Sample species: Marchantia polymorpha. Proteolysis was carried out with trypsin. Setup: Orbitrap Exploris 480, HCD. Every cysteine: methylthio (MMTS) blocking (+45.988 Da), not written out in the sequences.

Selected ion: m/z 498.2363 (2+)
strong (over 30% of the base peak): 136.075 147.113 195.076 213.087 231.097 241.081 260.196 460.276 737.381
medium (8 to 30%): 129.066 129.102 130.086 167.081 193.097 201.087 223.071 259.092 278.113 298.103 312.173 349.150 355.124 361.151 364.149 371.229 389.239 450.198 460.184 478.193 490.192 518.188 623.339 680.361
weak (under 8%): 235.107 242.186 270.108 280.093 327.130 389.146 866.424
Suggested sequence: EEGGYAEIK (prob. 99%)
Modified residues: none | Matched intensity: 77% | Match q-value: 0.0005 | Organism: Marchantia polymorpha | Residues whose order the peaks leave open: none
Explained peaks: 129.102 [y1-H2O], 130.086 [y1-NH3], 136.075 [Y immonium], 147.113 [y1], 201.087 [int AE], 231.097 [a2], 235.107 [int YA], 241.081 [b2-H2O], 242.186 [y2-H2O], 259.092 [b2], 260.196 [y2], 278.113 [int GGY], 298.103 [b3-H2O], 312.173 [y5++], 349.150 [int GGYA], 355.124 [b4-H2O], 364.149 [int YAE], 371.229 [y3-H2O], 389.239 [y3], 460.276 [y4], 518.188 [b5-H2O], 623.339 [y5], 680.361 [y6], 737.381 [y7], 866.424 [y8]